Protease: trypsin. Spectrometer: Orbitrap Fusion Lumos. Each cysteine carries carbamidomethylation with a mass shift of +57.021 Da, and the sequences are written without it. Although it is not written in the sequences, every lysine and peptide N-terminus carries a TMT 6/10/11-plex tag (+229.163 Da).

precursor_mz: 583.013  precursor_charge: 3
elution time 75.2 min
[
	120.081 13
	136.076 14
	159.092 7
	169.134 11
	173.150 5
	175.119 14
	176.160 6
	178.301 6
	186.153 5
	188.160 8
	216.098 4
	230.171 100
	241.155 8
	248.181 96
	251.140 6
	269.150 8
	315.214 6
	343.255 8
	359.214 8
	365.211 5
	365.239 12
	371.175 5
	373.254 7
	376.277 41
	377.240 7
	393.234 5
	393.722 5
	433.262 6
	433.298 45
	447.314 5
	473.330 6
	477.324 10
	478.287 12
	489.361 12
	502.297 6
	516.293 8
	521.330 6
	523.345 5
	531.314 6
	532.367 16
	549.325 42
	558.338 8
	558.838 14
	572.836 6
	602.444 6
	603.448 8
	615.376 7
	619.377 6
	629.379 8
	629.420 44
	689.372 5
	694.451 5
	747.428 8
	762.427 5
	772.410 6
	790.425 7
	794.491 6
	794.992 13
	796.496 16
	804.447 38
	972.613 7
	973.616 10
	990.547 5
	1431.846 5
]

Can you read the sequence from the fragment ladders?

Neutral precursor mass: 1746.017 Da, from m/z 583.013 at charge 3+.

Stepping through the y ions from the C-terminus, beginning from water plus a proton (19.018):
y1 376.277: +357.259 = K(+229.16)
y2 433.298: +57.021 = G
y3 532.367: +99.069 = V
y4 629.420: +97.053 = P
Delta mass, final y ion to intact peptide (MH+): 1117.60 = a gap, left open

b ions in order from the N-terminus, measured from a proton (1.007):
b1 377.240: +376.233 = F with the terminal +229.16
b2 478.287: +101.047 = T
b3 549.325: +71.038 = A
b5 747.428: +198.103 = a gap consistent with P + T
b6 804.447: +57.019 = G
b8 990.547: +186.100 = a gap consistent with S + V

b 990.547 plus y 629.420 differs from the neutral mass plus two protons by 128.06 = Q

Together the steps give FTA[198.103]G[186.100]QPVGK, with each open stretch written as its mass.

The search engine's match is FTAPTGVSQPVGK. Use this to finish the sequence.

The gap of 198.103 is PT, calculated 198.100.
The gap of 186.100 is VS, calculated 186.100.
Total: 1746.008 Da calculated, 1746.017 Da from the precursor.

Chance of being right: 99%
Peaks accounted for: 376.277 is y1 +K, 433.298 is y2 +G, 532.367 is y3 +V, 629.420 is y4 +P, 315.214 is y4 2+, 377.240 is b1 +F, 478.287 is b2 +T, 549.325 is b3 +A, 747.428 is b5 +PT, 804.447 is b6 +G, 990.547 is b8 +VS, 531.314 is b3-H2O, 521.330 is a3, 120.081 is Imm-F, 230.171 is cleaved tag